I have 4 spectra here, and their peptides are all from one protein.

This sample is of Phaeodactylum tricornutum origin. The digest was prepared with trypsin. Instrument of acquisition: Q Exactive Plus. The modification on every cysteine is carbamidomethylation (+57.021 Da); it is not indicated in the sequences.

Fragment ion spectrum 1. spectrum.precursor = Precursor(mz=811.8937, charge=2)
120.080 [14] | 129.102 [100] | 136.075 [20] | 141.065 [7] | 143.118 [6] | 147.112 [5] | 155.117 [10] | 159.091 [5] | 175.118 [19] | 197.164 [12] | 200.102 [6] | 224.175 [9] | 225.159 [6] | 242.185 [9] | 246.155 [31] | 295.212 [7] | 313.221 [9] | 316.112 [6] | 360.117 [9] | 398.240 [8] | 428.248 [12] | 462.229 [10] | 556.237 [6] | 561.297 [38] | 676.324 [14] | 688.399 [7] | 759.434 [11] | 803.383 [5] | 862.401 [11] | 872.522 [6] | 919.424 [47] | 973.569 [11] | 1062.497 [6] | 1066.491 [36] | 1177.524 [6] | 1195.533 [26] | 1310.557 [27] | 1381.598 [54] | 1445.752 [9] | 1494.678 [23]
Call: KLADEFGWDVSEAR
Conf.: 99%
Marked peaks: 1381.598 -> y12, 919.424 -> y8, 561.297 -> y5, 1066.491 -> y9, 246.155 -> y2, 1310.557 -> y11, 1195.533 -> y10, 1494.678 -> y13, 175.118 -> y1, 676.324 -> y6, 120.080 -> immonium F, 428.248 -> b4, 862.401 -> y7, 462.229 -> y4, 313.221 -> b3, 242.185 -> b2, 224.175 -> b2-H2O, 295.212 -> b3-H2O, 225.159 -> b2-NH3, 1177.524 -> y10-H2O, 316.112 -> int ADE, 159.091 -> immonium W, 803.383 -> prec-NH3^2

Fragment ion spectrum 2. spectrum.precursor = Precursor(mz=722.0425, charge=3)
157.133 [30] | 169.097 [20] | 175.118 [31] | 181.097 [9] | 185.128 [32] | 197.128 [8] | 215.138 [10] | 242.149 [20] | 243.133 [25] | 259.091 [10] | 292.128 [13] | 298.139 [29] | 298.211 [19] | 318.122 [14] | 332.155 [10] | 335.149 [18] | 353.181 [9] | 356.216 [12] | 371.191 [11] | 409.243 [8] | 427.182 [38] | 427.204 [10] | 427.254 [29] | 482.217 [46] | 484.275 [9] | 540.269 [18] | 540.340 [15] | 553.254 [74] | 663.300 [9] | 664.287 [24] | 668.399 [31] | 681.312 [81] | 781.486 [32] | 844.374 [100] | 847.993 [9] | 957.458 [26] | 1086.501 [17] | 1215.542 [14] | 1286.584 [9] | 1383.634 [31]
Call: ALLELQLPAEELYQAFCR
Conf.: 99%
Marked peaks: 844.374 -> y6, 681.312 -> y5, 553.254 -> y4, 482.217 -> y3, 427.182 -> int PAEE, 185.128 -> b2, 781.486 -> b7, 1383.634 -> y11, 668.399 -> b6, 175.118 -> y1, 157.133 -> a2, 298.139 -> int PAE, 427.254 -> b4, 957.458 -> y7, 243.133 -> int LE, 664.287 -> y5-NH3, 169.097 -> int PA, 242.149 -> int LQ, 298.211 -> b3, 335.149 -> y2, 540.269 -> int PAEEL, 1086.501 -> y8, 540.340 -> b5, 1215.542 -> y9, 318.122 -> y2-NH3, 292.128 -> int YQ, 356.216 -> int LLE, 371.191 -> int ELQ, 259.091 -> int EE, 215.138 -> int LE-CO, 1286.584 -> y10, 353.181 -> int ELQ-H2O, 484.275 -> int LELQ, 409.243 -> b4-H2O

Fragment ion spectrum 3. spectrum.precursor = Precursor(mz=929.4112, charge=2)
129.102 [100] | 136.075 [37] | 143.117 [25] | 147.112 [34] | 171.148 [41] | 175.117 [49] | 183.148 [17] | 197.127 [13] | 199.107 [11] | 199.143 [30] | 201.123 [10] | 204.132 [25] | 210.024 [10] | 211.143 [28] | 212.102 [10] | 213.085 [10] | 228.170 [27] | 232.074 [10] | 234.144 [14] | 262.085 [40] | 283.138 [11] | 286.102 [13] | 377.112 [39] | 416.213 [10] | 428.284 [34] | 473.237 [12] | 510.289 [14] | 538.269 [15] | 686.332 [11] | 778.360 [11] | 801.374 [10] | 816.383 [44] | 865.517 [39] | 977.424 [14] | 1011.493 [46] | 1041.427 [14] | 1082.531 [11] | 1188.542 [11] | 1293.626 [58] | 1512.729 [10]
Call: TCDTSPNAPLCMYISK
Conf.: 99%
Marked peaks: 129.102 -> y1-H2O, 1293.626 -> y11, 1011.493 -> y8, 262.085 -> b2, 377.112 -> b3, 136.075 -> immonium Y, 147.112 -> y1, 510.289 -> y4, 234.144 -> y2, 778.360 -> int PLCMYI, 283.138 -> int PNA, 1082.531 -> y9

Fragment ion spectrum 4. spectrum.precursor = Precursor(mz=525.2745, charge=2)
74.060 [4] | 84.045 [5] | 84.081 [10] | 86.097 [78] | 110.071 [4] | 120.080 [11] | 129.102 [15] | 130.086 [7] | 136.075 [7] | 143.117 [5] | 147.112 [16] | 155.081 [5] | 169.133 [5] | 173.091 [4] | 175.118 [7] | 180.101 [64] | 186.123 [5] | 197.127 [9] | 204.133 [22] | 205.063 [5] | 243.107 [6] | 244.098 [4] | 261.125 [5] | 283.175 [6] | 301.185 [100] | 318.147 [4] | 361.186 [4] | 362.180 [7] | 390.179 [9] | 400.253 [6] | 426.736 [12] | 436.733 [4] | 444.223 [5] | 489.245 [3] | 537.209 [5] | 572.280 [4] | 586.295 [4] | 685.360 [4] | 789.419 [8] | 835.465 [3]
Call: IM[Oxidation]GANFVPGK
Conf.: 99%
Marked peaks: 301.185 -> y3, 86.097 -> immonium L/I, 204.133 -> y2, 147.112 -> y1, 129.102 -> y1-H2O, 120.080 -> immonium F, 84.081 -> immonium K-NH3, 197.127 -> b2-CH4SO, 789.419 -> y8, 130.086 -> y1-NH3, 283.175 -> y3-H2O, 400.253 -> y4, 243.107 -> int GAN, 205.063 -> int M[Oxidation]G, 186.123 -> y2-H2O, 155.081 -> int PG, 261.125 -> b2, 586.295 -> b6-CH4SO, 318.147 -> b3, 361.186 -> int NFV, 685.360 -> b7-CH4SO

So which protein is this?
Tr-type G domain-containing protein (PTTT1_LOCUS10886, A0A8J9X1A3).

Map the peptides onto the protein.
ALLELQLPAEELYQAFCR (71-88), TCDTSPNAPLCMYISK (276-291), IMGANFVPGK (320-329), KLADEFGWDVSEAR (525-538).

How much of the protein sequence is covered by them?
58 of 749 residues (8%).